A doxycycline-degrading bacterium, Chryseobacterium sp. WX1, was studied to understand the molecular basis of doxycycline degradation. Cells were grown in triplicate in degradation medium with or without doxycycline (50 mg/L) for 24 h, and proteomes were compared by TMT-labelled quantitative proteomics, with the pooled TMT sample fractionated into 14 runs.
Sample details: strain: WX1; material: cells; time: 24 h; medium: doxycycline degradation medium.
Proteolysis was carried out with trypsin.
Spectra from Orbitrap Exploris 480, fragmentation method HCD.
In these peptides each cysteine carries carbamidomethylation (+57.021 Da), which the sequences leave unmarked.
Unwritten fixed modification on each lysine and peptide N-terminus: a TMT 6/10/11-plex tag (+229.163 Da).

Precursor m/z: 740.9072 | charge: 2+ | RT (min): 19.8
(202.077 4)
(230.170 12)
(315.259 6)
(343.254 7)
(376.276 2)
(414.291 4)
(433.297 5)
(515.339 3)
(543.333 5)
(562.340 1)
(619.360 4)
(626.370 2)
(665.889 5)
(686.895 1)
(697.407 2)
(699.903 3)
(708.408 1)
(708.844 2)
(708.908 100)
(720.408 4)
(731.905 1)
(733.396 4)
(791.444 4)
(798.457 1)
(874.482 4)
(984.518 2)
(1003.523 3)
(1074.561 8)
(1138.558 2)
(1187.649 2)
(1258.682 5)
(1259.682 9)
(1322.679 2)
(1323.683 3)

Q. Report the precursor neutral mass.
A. 1479.800 Da, found by subtracting 1.00728 from the m/z and multiplying the difference by 2.

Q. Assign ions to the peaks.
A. 230.170 -> cleaved tag; 315.259 -> a1; 343.254 -> b1; 376.276 -> y1; 414.291 -> b2; 433.297 -> y2; 515.339 -> a3; 543.333 -> b3; 562.340 -> y3; 619.360 -> y4; 626.370 -> b4-CH4SO; 697.407 -> b5-CH4SO; 708.908 -> p-CH4SO^2; 720.408 -> y5; 731.905 -> p-H2O^2; 791.444 -> y6; 798.457 -> b6-CH4SO; 874.482 -> y7-CH4SO; 984.518 -> b8-CH4SO; 1003.523 -> y8-CH4SO; 1074.561 -> y9-CH4SO; 1138.558 -> y9

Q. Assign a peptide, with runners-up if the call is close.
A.
- IAEM(+15.99)ATGEGK	99%

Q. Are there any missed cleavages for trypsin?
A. Zero missed sites.

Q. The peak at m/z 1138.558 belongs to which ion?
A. m/z 1138.558 = y9; the last 9 residues (AEMATGEGK), charge 1+.

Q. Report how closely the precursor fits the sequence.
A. The computed m/z is 740.9077; the error is therefore -0.7 ppm.